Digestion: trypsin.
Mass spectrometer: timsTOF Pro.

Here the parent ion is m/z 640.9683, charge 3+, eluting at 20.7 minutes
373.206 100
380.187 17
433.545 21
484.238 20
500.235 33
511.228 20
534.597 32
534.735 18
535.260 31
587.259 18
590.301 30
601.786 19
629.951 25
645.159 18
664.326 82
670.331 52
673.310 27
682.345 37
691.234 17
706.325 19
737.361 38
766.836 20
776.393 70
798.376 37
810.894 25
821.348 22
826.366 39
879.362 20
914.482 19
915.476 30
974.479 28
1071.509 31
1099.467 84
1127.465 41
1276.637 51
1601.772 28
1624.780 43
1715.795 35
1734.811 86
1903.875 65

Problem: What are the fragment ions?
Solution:
  373.206 y3
  664.326 y5
  914.482 y7
  590.301 y9^2+
  1276.637 y10
  682.345 y11^2+
  1734.811 y14
  879.362 b7
  484.238 y4-17
  737.361 y12-18^2+
  1601.772 y13-18
  1127.465 b9-17
  500.235 int. PHQH

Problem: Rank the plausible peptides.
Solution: WDQQSPHQHIYQPEK
Estimated probability: 99%
Runners-up: none close

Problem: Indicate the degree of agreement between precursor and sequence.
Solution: Against the calculated m/z of 640.9711, the error is -4.4 ppm.

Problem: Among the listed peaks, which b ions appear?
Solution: b7.